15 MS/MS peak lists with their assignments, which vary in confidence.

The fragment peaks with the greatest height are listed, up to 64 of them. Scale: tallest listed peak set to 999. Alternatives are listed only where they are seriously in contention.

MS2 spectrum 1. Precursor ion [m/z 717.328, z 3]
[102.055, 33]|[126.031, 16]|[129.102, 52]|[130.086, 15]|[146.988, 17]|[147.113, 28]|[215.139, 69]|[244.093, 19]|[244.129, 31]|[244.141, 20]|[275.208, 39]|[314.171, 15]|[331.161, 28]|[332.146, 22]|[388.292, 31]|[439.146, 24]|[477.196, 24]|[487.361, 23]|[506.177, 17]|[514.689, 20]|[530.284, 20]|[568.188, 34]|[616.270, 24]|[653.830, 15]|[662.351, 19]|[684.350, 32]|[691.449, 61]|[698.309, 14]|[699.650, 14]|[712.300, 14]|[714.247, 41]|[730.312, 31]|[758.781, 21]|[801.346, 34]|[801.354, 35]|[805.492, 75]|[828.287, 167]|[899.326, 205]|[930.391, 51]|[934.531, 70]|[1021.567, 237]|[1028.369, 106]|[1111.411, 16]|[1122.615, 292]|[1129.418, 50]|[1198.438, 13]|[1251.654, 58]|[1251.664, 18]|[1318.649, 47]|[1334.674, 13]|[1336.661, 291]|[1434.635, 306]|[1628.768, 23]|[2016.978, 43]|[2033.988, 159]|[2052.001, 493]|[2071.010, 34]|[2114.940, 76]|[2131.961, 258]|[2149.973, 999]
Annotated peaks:
| m/z | ion |
|---|---|
| 102.055 | imm(E) |
| 129.102 | y1-H2O |
| 130.086 | y1-NH3 |
| 147.113 | y1 |
| 244.141 | b2 |
| 275.208 | y2 |
| 388.292 | y3 |
| 487.361 | y4 |
| 506.177 | b9-NH3++ |
| 514.689 | b9++ |
| 616.270 | b6-H3PO4 |
| 691.449 | y6 |
| 714.247 | b6 |
| 730.312 | b7-H3PO4 |
| 758.781 | b14++ |
| 801.346 | b8-H3PO4 |
| 805.492 | y7 |
| 828.287 | b7 |
| 899.326 | b8 |
| 930.391 | b9-H3PO4 |
| 934.531 | y8 |
| 1021.567 | y9 |
| 1028.369 | b9 |
| 1111.411 | b10-H2O |
| 1122.615 | y10 |
| 1129.418 | b10 |
| 1198.438 | b11-H2O |
| 1251.654 | y11 |
| 2149.973 | precursor |
Likeliest peptide: RSS(ph)SSENAETSENGFVLKK (prob. 40%); or RSSS(ph)SENAETSENGFVLKK (prob. 35%); or RSSSS(ph)ENAETSENGFVLKK (prob. 20%)
Observed mass: 2148.962 Da

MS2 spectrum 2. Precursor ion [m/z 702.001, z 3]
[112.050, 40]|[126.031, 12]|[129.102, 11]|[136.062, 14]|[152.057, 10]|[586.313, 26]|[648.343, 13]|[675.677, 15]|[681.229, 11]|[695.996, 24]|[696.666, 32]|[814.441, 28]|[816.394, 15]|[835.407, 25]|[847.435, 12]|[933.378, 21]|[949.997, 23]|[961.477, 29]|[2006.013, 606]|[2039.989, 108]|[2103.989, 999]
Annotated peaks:
| m/z | ion |
|---|---|
| 586.313 | y10++ |
| 695.996 | precursor-H2O+++ |
| 814.441 | y7 |
| 835.407 | b8-H3PO4 |
| 847.435 | y15++ |
| 933.378 | b8 |
| 961.477 | y8 |
| 2103.989 | precursor |
Likeliest peptide: RSS(ph)YSGSKPIM(ox)ITAPQER (prob. 30%); or RS(ph)SYSGSKPIM(ox)ITAPQER (prob. 20%)
Observed mass: 2102.981 Da

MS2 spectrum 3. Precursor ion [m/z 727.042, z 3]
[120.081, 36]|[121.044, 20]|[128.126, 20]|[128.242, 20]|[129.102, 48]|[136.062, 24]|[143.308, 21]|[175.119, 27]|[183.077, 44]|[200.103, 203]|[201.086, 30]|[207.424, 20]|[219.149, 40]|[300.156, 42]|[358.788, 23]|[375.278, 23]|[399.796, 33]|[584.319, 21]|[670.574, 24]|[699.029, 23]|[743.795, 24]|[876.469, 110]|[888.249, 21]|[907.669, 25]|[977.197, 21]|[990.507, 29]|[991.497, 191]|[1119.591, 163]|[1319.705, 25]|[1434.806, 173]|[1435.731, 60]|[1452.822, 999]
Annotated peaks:
| m/z | ion |
|---|---|
| 120.081 | imm(F) |
| 175.119 | y1 |
| 183.077 | b2-NH3 |
| 200.103 | b2 |
| 300.156 | int. AEV |
| 584.319 | y5-NH3 |
| 876.469 | y7 |
| 990.507 | y17++ |
| 991.497 | y8 |
| 1119.591 | y9 |
| 1319.705 | y11 |
Likeliest peptide: AQAEVFVDSIKDFQNALQR (prob. 90%)
PTMs: none
Share of listed intensity explained: 35%
Backbone bonds with an ion: 6 of 18
Observed mass: 2178.104 Da
Order not fixed by the main ion series: A1-Q2, A3-D8, S9-I10, F13-Q18

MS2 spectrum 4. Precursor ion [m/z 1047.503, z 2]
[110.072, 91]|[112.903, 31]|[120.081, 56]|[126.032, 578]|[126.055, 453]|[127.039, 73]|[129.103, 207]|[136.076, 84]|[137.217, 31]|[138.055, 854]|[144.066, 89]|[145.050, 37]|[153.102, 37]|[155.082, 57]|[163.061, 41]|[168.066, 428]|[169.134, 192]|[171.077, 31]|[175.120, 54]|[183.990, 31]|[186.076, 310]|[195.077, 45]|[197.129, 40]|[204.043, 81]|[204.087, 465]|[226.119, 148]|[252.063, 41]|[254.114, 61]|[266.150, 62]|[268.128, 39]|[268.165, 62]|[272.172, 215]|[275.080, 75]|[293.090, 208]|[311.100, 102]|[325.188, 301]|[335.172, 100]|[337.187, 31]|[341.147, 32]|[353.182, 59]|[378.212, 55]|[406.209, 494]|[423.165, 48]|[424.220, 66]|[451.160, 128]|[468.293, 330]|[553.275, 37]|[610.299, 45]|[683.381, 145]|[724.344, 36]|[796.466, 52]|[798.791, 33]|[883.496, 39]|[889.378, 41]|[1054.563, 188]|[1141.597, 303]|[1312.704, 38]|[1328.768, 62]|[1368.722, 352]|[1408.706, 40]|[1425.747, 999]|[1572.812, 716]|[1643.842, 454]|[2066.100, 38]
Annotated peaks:
| m/z | ion |
|---|---|
| 120.081 | imm(F) |
| 175.120 | y1 |
| 254.114 | b3-H3PO4 |
| 268.165 | int. PVA |
| 272.172 | y2 |
| 325.188 | int. QPV |
| 353.182 | b4-H3PO4 |
| 423.165 | a4 |
| 424.220 | b5-H3PO4 |
| 451.160 | b4 |
| 468.293 | y4 |
| 683.381 | y6 |
| 796.466 | y7 |
| 883.496 | y8 |
| 1054.563 | y10 |
| 1141.597 | y11 |
| 1368.722 | y14 |
| 1408.706 | y15-NH3 |
| 1425.747 | y15 |
| 1572.812 | y16 |
| 1643.842 | y17 |
Likeliest peptide: S(ph)SPVAFGGGLSGNSISQPVPR (prob. 60%); or SS(ph)PVAFGGGLSGNSISQPVPR (prob. 40%)
Observed mass: 2092.991 Da

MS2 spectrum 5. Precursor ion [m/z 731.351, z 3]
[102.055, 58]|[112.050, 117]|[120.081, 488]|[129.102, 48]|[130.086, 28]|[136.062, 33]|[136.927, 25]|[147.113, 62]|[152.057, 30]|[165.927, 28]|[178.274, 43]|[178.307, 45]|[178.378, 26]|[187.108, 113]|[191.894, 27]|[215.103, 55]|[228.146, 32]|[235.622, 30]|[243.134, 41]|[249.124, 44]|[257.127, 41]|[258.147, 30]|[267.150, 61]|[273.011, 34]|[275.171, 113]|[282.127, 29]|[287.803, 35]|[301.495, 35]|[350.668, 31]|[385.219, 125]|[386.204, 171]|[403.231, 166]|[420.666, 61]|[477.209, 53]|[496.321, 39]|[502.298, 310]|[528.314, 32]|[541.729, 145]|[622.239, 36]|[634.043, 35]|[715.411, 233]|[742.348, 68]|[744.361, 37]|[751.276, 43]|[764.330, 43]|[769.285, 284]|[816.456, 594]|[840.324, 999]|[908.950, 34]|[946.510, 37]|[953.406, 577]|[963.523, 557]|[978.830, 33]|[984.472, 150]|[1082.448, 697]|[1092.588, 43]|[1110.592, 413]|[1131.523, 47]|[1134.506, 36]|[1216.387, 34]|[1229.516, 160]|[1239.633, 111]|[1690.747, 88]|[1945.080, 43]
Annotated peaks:
| m/z | ion |
|---|---|
| 102.055 | imm(E) |
| 120.081 | imm(F) |
| 129.102 | y1-H2O |
| 130.086 | y1-NH3 |
| 147.113 | y1 |
| 228.146 | b2 |
| 243.134 | int. IE |
| 249.124 | int. FT |
| 258.147 | y2-NH3 |
| 275.171 | y2 |
| 385.219 | y3-H2O |
| 386.204 | y3-NH3 |
| 403.231 | y3 |
| 420.666 | b8++ |
| 477.209 | b9++ |
| 502.298 | y4 |
| 541.729 | b10++ |
| 622.239 | b6-H2O |
| 715.411 | y6 |
| 742.348 | b8-H3PO4 |
| 751.276 | b7-H2O |
| 769.285 | b7 |
| 816.456 | y7 |
| 840.324 | b8 |
| 953.406 | b9 |
| 963.523 | y8 |
| 984.472 | b10-H3PO4 |
| 1082.448 | b10 |
| 1092.588 | y9-H2O |
| 1110.592 | y9 |
| 1229.516 | b11 |
| 1239.633 | y10 |
| 1690.747 | b15 |
Likeliest peptide: RAS(ph)TGSEAIEFFTNVVQQK (prob. 60%); or RAST(ph)GSEAIEFFTNVVQQK (prob. 30%); or RASTGS(ph)EAIEFFTNVVQQK (prob. 5%)
Observed mass: 2191.031 Da

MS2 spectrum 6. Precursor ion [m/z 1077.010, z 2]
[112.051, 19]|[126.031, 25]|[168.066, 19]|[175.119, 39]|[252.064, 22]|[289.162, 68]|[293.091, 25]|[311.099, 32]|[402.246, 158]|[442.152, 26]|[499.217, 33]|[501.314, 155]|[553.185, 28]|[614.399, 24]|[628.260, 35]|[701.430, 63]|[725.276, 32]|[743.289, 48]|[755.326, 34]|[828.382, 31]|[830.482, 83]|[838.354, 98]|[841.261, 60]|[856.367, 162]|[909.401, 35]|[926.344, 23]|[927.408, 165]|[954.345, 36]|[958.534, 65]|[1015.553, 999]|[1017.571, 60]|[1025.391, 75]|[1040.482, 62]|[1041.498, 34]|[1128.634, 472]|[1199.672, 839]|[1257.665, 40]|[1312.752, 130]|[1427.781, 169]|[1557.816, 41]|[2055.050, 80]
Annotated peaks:
| m/z | ion |
|---|---|
| 175.119 | y1 |
| 289.162 | y2 |
| 402.246 | y3 |
| 499.217 | b5-H3PO4 |
| 501.314 | y4 |
| 614.399 | y5 |
| 628.260 | b6-H3PO4 |
| 701.430 | y6 |
| 743.289 | b7-H3PO4 |
| 841.261 | b7 |
| 856.367 | b8-H3PO4 |
| 927.408 | b9-H3PO4 |
| 954.345 | b8 |
| 958.534 | y8 |
| 1015.553 | y9 |
| 1025.391 | b9 |
| 1040.482 | b10-H3PO4 |
| 1041.498 | y18++ |
| 1128.634 | y10 |
| 1199.672 | y11 |
| 1312.752 | y12 |
| 1427.781 | y13 |
Likeliest peptide: ATES(ph)QEDIAIGQESIVLNR (prob. 80%); or AT(ph)ESQEDIAIGQESIVLNR (prob. 15%)
Observed mass: 2152.005 Da

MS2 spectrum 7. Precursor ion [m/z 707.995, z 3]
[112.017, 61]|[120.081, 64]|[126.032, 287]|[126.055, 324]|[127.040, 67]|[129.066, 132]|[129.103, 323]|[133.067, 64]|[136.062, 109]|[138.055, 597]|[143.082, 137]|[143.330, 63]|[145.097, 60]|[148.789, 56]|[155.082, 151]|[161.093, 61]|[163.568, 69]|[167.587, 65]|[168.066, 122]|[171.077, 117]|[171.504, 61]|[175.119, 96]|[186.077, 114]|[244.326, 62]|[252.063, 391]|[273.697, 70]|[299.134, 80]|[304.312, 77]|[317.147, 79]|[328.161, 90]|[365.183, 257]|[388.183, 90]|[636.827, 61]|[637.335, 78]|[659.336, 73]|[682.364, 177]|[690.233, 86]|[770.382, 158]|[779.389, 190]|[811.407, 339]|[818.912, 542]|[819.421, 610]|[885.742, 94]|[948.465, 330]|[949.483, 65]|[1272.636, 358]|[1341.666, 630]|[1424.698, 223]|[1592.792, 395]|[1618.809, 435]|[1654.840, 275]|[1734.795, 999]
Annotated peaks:
| m/z | ion |
|---|---|
| 161.093 | a2 |
| 171.077 | b2-H2O |
| 175.119 | y1 |
| 299.134 | b3-H2O |
| 317.147 | b3 |
| 388.183 | b4 |
| 636.827 | y11++ |
| 682.364 | y6 |
| 770.382 | y14-H3PO4++ |
| 811.407 | y7 |
| 818.912 | y15-H3PO4++ |
| 819.421 | y15-H3PO4++ isotope |
| 948.465 | y8 |
| 1272.636 | y11 |
| 1341.666 | y12-H3PO4 |
| 1734.795 | y15 |
Likeliest peptide: TSQAPPTS(ph)PNIHESHSPVR (prob. 95%); or TSQAPPT(ph)SPNIHESHSPVR (prob. 5%)
PTMs: phosphorylation on S8
Share of listed intensity explained: 45%
Backbone bonds with an ion: 7 of 18
Observed mass: 2120.963 Da
Order not fixed by the main ion series: T1-Q3, P5-S8, P9-I11, S14-V18

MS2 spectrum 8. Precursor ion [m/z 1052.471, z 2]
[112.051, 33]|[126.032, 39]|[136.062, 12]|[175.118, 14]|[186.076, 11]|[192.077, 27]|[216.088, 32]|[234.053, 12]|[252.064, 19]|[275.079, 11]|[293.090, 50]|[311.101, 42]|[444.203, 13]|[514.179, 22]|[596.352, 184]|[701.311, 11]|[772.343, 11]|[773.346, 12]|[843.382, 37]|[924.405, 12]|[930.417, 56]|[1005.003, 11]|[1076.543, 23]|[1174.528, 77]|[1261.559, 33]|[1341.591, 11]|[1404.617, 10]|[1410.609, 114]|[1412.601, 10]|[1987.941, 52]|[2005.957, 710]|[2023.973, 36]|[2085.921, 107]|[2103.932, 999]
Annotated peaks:
| m/z | ion |
|---|---|
| 175.118 | y1 |
| 444.203 | b4 |
| 596.352 | y5 |
| 701.311 | b7 |
| 772.343 | b8 |
| 843.382 | b9 |
| 930.417 | b10 |
| 1076.543 | y10-H3PO4 |
| 1174.528 | y10 |
| 1261.559 | y11 |
| 1341.591 | b14 |
| 1410.609 | b15-H3PO4 |
| 2103.932 | precursor |
Likeliest peptide: KEGEGAEAASPGEQS(ph)PPVQR (prob. 90%)
PTMs: phosphorylation on S15
Share of listed intensity explained: 56%
Backbone bonds with an ion: 8 of 19
Observed mass: 2102.927 Da
Order not fixed by the main ion series: K1-E4, G5-E7, P11-Q14, P16-Q19

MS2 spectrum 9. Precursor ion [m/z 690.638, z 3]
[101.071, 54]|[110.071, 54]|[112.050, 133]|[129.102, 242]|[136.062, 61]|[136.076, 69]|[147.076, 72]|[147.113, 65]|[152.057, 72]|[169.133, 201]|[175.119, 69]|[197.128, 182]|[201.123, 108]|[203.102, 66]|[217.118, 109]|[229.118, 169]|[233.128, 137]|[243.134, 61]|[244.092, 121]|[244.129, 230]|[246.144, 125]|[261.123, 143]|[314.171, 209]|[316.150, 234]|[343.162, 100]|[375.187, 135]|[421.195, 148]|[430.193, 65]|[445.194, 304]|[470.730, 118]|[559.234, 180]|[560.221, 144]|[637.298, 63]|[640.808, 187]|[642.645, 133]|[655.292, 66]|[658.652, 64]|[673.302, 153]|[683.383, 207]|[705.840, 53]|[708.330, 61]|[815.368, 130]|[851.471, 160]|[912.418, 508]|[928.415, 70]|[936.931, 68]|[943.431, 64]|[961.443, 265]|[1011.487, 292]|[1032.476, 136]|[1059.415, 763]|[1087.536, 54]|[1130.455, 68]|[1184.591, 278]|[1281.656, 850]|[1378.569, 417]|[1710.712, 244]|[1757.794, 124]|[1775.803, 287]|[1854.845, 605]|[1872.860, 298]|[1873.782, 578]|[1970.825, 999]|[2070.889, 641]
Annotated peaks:
| m/z | ion |
|---|---|
| 101.071 | imm(Q) |
| 110.071 | imm(H) |
| 136.076 | imm(Y) |
| 169.133 | a2 |
| 175.119 | y1 |
| 197.128 | b2 |
| 201.123 | int. DI-CO |
| 203.102 | int. TT |
| 229.118 | int. DI |
| 233.128 | int. PY-CO |
| 261.123 | int. PY |
| 316.150 | int. SDI |
| 470.730 | b8++ |
| 637.298 | y5 |
| 705.840 | y13-H3PO4++ |
| 708.330 | y6 |
| 936.931 | y17-H3PO4++ |
| 961.443 | y9-H3PO4 |
| 1011.487 | b9 |
| 1032.476 | y10-H3PO4 |
| 1059.415 | y9 |
| 1130.455 | y10 |
| 1710.712 | y15 |
| 1775.803 | y16-H3PO4 |
| 1872.860 | y17-H3PO4 |
| 1873.782 | y16 |
| 1970.825 | y17 |
Likeliest peptide: VPYSDIHQAPSS(ph)ATTMER (prob. 70%); or VPYSDIHQAPS(ph)SATTMER (prob. 30%)
Observed mass: 2068.892 Da

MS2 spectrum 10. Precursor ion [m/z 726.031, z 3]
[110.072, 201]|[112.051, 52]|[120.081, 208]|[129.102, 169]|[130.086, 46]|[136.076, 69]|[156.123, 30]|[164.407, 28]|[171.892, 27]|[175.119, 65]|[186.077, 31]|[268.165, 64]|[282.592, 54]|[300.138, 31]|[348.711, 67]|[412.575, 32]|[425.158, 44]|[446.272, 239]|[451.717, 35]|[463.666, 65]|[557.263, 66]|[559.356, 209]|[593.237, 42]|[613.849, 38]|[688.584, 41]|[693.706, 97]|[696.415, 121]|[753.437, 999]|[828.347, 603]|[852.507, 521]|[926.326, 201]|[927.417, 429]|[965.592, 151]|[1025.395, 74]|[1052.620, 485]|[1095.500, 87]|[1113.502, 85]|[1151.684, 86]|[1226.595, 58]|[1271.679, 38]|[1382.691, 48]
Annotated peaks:
| m/z | ion |
|---|---|
| 110.072 | imm(H) |
| 175.119 | y1 |
| 348.711 | y6++ |
| 446.272 | y4 |
| 463.666 | b8++ |
| 557.263 | b11-H3PO4++ |
| 559.356 | y5 |
| 696.415 | y6 |
| 753.437 | y7 |
| 828.347 | b8-H3PO4 |
| 852.507 | y8 |
| 926.326 | b8 |
| 927.417 | b9-H3PO4 |
| 965.592 | y9 |
| 1025.395 | b9 |
| 1052.620 | y10 |
| 1151.684 | y11 |
| 1226.595 | b12-H3PO4 |
| 1382.691 | b14-H3PO4 |
Likeliest peptide: S(ph)RDEATGEVVSLVGHLGTIR (prob. 70%); or SRDEAT(ph)GEVVSLVGHLGTIR (prob. 25%)
Observed mass: 2175.071 Da

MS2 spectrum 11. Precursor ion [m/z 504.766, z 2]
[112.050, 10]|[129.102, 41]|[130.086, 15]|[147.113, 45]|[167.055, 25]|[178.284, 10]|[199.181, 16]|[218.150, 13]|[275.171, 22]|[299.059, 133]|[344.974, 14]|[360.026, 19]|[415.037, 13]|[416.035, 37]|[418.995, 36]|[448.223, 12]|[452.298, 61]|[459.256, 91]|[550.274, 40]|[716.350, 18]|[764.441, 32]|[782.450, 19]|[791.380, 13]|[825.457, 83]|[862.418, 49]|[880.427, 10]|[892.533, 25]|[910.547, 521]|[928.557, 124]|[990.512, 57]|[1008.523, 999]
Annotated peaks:
| m/z | ion |
|---|---|
| 129.102 | y1-H2O |
| 130.086 | y1-NH3 |
| 147.113 | y1 |
| 199.181 | a2 |
| 218.150 | y2 |
| 275.171 | y3 |
| 448.223 | y8++ |
| 452.298 | b4-H3PO4 |
| 459.256 | y5 |
| 550.274 | b4 |
| 716.350 | b6-H2O |
| 764.441 | b8-H3PO4 |
| 791.380 | b7 |
| 862.418 | b8 |
| 1008.523 | precursor |
Likeliest peptide: LLRS(ph)PSGAK (prob. 99%)
PTMs: phosphorylation on S4
Share of listed intensity explained: 56%
Backbone bonds with an ion: 5 of 8
Observed mass: 1007.517 Da
Order not fixed by the main ion series: L2-S4, P5-S6

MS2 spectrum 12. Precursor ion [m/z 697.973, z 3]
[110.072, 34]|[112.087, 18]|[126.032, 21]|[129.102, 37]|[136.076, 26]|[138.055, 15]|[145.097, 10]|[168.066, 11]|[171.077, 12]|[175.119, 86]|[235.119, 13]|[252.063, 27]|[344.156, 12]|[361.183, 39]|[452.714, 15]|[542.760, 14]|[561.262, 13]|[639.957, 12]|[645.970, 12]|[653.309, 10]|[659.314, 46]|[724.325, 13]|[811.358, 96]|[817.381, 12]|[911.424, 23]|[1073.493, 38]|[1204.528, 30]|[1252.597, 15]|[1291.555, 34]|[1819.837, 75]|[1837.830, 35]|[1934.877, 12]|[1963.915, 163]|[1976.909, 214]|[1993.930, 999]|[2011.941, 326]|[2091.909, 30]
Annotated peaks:
| m/z | ion |
|---|---|
| 110.072 | imm(H) |
| 112.087 | imm(R-NH3) |
| 136.076 | imm(Y) |
| 175.119 | y1 |
| 344.156 | y3-NH3 |
| 361.183 | y3 |
| 542.760 | b9-H3PO4++ |
| 561.262 | y5 |
| 724.325 | y6 |
| 811.358 | y7 |
| 817.381 | b14-H3PO4++ |
| 1073.493 | y9 |
| 1204.528 | y10 |
| 1291.555 | y11 |
| 1837.830 | y16-H3PO4 |
| 2091.909 | precursor |
Likeliest peptide: RS(ph)SRPHSMYVSYAEGER (prob. 45%); or RSS(ph)RPHSMYVSYAEGER (prob. 45%); or RSSRPHS(ph)MYVSYAEGER (prob. 5%)
Observed mass: 2090.897 Da

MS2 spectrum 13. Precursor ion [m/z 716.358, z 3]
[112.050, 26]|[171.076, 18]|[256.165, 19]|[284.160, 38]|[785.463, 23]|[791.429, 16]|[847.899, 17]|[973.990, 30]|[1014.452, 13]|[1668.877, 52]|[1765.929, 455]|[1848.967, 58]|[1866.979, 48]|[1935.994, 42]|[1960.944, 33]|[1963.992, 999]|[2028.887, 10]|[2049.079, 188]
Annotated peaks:
| m/z | ion |
|---|---|
| 284.160 | b3-H3PO4 |
| 785.463 | y7 |
| 791.429 | y14++ |
| 1668.877 | y15 |
| 1765.929 | y16 |
| 1848.967 | y17-H3PO4 |
| 1935.994 | y18-H3PO4 |
Likeliest peptide: IST(ph)PSNNTRPVDAAQVQLR (prob. 75%); or IS(ph)TPSNNTRPVDAAQVQLR (prob. 10%)
Observed mass: 2146.052 Da

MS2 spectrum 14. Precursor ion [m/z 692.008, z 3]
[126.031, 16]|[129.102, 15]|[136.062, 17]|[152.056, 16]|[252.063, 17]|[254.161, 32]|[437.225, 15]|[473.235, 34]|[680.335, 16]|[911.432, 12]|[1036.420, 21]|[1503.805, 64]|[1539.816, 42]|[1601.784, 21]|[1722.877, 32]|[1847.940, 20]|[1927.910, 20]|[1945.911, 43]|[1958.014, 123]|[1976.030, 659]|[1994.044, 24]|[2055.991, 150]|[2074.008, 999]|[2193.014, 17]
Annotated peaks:
| m/z | ion |
|---|---|
| 129.102 | y1-H2O |
| 254.161 | b2 |
| 437.225 | b4-H3PO4 |
| 473.235 | y4 |
| 1036.420 | b8 |
| 1503.805 | b13-H3PO4 |
| 1539.816 | y13 |
| 1601.784 | b13 |
| 1722.877 | y15-H3PO4 |
| 1927.910 | b16 |
| 2074.008 | precursor |
Likeliest peptide: RPNS(ph)TRDEPLNLKPNDK (prob. 85%)
PTMs: phosphorylation on S4
Share of listed intensity explained: 53%
Backbone bonds with an ion: 5 of 16
Observed mass: 2073.002 Da
Order not fixed by the main ion series: R1-P2, N3-S4, T5-E8, P9-K13, P14-D16

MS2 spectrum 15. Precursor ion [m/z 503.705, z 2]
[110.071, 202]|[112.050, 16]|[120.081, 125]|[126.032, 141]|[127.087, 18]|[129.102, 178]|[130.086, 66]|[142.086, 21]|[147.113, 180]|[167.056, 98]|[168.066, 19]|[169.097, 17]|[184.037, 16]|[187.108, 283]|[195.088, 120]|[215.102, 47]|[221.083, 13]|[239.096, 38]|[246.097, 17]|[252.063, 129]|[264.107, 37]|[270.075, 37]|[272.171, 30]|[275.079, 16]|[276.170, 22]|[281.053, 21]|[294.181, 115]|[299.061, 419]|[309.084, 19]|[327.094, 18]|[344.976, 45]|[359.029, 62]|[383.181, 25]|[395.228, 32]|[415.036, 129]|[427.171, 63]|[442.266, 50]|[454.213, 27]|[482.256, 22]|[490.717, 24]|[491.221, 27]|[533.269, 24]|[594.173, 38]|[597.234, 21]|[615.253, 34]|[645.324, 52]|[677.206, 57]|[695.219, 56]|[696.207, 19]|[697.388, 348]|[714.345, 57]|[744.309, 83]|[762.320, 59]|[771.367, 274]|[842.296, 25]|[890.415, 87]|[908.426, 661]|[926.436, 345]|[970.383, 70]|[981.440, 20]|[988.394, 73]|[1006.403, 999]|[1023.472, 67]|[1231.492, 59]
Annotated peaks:
| m/z | ion |
|---|---|
| 110.071 | imm(H) |
| 120.081 | imm(F) |
| 129.102 | y1-H2O |
| 130.086 | y1-NH3 |
| 147.113 | y1 |
| 195.088 | b2 |
| 264.107 | b3-H3PO4 |
| 276.170 | y2-H2O |
| 294.181 | y2 |
| 395.228 | y3 |
| 427.171 | b4-H3PO4 |
| 482.256 | y4 |
| 594.173 | b5-H2O |
| 615.253 | b6-H3PO4 |
| 645.324 | y5 |
| 695.219 | b6-H2O |
| 714.345 | y6-H3PO4 |
| 762.320 | b7-H3PO4 |
| 771.367 | y7-H3PO4 |
| 1006.403 | precursor |
Likeliest peptide: HGS(ph)YSTFK (prob. 99%)
PTMs: phosphorylation on S3
Share of listed intensity explained: 42%
Backbone bonds with an ion: 6 of 7
Observed mass: 1005.395 Da
Order not fixed by the main ion series: H1-G2

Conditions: The biological material was derived from Exaiptasia diaphana. Enzyme used for proteolysis: trypsin. Processing: isotope clusters collapsed and converted to charge 1; other peaks left as measured.